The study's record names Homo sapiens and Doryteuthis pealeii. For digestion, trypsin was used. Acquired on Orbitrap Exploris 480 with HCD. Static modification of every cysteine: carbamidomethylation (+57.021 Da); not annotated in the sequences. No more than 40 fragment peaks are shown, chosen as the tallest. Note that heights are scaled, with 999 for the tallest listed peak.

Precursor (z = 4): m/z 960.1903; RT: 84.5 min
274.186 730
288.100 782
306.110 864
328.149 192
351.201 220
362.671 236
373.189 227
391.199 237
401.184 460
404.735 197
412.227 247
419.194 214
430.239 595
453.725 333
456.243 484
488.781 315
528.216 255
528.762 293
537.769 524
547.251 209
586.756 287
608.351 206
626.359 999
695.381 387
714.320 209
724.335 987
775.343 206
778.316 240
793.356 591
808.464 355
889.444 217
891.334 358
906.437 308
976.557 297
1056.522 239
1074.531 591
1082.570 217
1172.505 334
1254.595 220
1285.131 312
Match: AM(ox)SLQCAPTEKPLSDTIKS(ph)PVVSEPAIS(ph)PVSS(ph)VR
Assignment confidence: 0.40
Competing matches: AM(ox)SLQCAPTEKPLSDTIKS(ph)PVVSEPAIS(ph)PVS(ph)SVR [0.10]; AM(ox)SLQCAPTEKPLSDTIKSPVVS(ph)EPAIS(ph)PVSS(ph)VR [0.10]; AM(ox)SLQCAPTEKPLS(ph)DTIKSPVVSEPAIS(ph)PVSS(ph)VR [0.10]
Observed mass: 3836.732 Da
Interpreted peaks (best match):
274.186	y2
528.216	y4
724.335	y6
362.671	y6 2+
891.334	y7
1172.505	y10
586.756	y10 2+
306.110	b3
419.194	b4
547.251	b5
778.316	b7
430.239	y4-H3PO4
626.359	y6-H3PO4
793.356	y7-H3PO4
906.437	y8-H3PO4
453.725	y8-H3PO4 2+
1074.531	y10-H3PO4
537.769	y10-H3PO4 2+
288.100	b3-H2O
401.184	b4-H2O
714.320	b7-CH4SO
391.199	a4
328.149	internal PTE
456.243	internal PTEK